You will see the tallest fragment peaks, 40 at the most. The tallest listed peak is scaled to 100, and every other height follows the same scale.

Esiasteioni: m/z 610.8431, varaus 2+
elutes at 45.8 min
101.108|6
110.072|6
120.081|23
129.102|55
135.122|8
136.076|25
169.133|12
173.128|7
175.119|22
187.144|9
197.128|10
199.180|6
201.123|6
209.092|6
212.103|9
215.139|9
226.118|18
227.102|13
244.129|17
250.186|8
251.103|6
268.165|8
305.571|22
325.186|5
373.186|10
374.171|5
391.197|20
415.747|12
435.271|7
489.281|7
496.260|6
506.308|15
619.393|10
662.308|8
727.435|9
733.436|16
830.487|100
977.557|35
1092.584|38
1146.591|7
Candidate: KDFPNLAFIR
Probability: 0.99
Modified residues: none
Precursor error: +0.2 ppm
Explained intensity: 63%
Cleavages seen: 8 of 9
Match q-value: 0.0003
Protein: Prolargin (Prelp, Q9JK53)
Residues: 259-268
Taxon: Mus musculus
Measured neutral mass: 1219.672 Da
Specificity: one end was not made by the enzyme
Ion assignments:
830.487 y7
1092.584 y9
977.557 y8
120.081 imm. F
175.119 y1
391.197 b3
226.118 b2-H2O
244.129 b2
733.436 y6
506.308 y4
227.102 b2-NH3
415.747 y7^2
373.186 b3-H2O
619.393 y5
212.103 PN internal
435.271 y3
489.281 y8^2
101.108 a1
374.171 b3-NH3
325.186 PNL internal

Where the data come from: The analysed material came from Mus musculus. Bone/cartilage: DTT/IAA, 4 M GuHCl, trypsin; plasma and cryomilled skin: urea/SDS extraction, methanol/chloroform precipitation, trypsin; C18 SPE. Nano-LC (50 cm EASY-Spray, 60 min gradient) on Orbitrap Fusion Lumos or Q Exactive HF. Sample details: treatment: pulsed SILAC heavy lysine diet. The enzyme used for digestion was trypsin. Fragmentation by HCD.